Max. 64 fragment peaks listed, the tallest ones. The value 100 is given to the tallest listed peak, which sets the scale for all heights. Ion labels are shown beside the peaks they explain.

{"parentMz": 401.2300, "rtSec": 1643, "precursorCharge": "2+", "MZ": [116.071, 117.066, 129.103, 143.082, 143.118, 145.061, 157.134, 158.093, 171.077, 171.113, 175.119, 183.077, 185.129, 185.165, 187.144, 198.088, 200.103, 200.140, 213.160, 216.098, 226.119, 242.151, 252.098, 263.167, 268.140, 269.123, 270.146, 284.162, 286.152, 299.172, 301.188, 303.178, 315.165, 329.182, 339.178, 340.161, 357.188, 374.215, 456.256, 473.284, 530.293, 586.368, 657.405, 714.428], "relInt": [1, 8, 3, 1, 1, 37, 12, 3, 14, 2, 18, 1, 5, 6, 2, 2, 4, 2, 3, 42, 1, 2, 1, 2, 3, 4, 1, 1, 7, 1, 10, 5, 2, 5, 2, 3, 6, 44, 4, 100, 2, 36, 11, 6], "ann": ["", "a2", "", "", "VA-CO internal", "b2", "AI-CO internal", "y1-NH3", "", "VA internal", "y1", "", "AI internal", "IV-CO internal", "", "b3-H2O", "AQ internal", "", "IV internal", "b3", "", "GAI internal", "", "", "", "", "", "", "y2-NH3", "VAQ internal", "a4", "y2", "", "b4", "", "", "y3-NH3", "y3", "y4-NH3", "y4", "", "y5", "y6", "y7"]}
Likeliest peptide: SGAIVAQR (confidence 90%)
Modifications: none | Molecular formula: C33H60N12O11 | Mass error: -6.2 ppm | Backbone bonds with an ion: 7 of 7 | Source protein: Pleckstrin homology domain-containing family A member 1 (PLEKHA1, Q9HB21) | Location: 285-292 | Protein's organism: Homo sapiens | Measured neutral mass: 800.445 Da | Order not fixed by the main ion series: none

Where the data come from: Organism: Homo sapiens. Ion dissociation was performed by HCD.